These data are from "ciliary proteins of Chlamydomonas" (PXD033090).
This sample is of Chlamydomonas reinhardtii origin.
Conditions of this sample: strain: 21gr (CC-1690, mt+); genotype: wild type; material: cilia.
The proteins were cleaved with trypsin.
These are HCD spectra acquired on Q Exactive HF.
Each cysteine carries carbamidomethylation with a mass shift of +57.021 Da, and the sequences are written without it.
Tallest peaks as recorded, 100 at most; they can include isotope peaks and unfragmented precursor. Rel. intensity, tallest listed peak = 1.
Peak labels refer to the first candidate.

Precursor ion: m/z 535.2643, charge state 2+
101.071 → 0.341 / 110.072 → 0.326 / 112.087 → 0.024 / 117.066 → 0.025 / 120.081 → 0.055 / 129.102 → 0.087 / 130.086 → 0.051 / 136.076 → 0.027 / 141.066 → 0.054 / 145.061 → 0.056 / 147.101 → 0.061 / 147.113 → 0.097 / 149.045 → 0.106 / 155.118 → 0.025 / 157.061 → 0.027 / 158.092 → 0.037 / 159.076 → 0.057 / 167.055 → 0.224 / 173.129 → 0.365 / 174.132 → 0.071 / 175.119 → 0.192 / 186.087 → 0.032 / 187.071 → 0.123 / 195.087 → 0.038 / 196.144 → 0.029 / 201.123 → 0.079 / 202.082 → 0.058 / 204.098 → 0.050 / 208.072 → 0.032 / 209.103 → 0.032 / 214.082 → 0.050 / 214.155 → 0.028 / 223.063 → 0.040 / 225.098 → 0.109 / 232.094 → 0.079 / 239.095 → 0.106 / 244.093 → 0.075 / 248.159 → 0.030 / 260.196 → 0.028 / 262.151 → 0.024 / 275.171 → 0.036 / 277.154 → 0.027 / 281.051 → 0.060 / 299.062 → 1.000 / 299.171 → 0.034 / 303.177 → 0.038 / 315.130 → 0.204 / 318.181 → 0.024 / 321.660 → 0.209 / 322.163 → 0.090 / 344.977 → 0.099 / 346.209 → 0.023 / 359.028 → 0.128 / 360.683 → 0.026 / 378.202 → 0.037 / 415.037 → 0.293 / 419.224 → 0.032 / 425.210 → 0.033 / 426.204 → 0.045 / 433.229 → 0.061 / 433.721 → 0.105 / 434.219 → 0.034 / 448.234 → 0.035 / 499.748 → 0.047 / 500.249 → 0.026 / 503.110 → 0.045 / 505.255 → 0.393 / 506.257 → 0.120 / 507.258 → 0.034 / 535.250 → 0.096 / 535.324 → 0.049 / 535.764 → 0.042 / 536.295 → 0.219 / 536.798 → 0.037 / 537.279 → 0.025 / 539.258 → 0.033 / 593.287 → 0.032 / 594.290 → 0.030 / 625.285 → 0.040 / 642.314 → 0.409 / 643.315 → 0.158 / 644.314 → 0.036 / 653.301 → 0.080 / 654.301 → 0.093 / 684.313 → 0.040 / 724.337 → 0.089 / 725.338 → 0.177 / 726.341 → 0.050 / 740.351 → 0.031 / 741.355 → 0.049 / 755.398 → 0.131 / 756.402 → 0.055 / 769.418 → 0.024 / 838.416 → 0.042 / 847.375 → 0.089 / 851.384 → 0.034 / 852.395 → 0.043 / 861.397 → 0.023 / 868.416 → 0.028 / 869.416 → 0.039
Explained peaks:
175.119  y1
448.234  y3
505.255  y4
642.314  y5
321.660  y5²⁺
755.398  y6
378.202  y6²⁺
499.748  y8²⁺
187.071  b2
315.130  b3
158.092  y1-NH3
625.285  y5-NH3
433.721  y7-NH3²⁺
159.076  a2
101.071  imm Q
110.072  imm H
112.087  imm R-NH3
322.163  y5²⁺ iso1
434.219  y7-NH3²⁺ iso1
500.249  y8²⁺ iso1
506.257  y4 iso1
507.258  y4 iso2
643.315  y5 iso1
644.314  y5 iso2
756.402  y6 iso1
ID: ADQLHGCLR
Estimated probability: 0.99
Modified residues: only the fixed ones
Molecular formula: C43H72N16O14S
Theoretical neutral mass: 1068.5135 Da
Mass error: +0.5 ppm
Backbone bonds with an ion: 7 of 8
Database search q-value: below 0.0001